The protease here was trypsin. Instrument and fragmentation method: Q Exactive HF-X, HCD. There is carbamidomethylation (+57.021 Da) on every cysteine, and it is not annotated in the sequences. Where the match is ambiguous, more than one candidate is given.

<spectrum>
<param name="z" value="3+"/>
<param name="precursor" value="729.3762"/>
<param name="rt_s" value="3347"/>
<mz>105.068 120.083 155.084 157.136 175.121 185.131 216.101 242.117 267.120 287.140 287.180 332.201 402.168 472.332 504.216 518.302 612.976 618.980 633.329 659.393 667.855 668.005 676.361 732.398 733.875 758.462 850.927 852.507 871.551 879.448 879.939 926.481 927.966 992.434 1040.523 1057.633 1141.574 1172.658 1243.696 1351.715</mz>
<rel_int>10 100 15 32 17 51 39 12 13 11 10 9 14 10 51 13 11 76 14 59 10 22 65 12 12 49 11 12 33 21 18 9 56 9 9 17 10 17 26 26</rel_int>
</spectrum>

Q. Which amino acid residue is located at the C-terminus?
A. Arginine, written R.

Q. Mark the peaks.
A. 175.121 -> y1 +R; 518.302 -> y4 +TIE; 633.329 -> y5 +D; 732.398 -> y6 +V; 926.481 -> y8 +GH; 1040.523 -> y9 +N; 1141.574 -> y10 +T; 1351.715 -> y12 +PL; 676.361 -> y12^2; 733.875 -> y13^2 +D; 850.927 -> y15^2 +SF; 927.966 -> y17^2 +PG; 618.980 -> y17^3; 668.005 -> y18^3 +F; 185.131 -> b2 +AL; 332.201 -> b3 +F; 287.140 -> y2-NH3; 157.136 -> a2; 155.084 -> int. PG; 216.101 -> int. TN; 242.117 -> int. PGS; 504.216 -> int. PGSFD; 120.083 -> imm F

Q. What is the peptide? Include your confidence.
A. ALFPGSFDPLTNGHVDTIER (prob. 99%)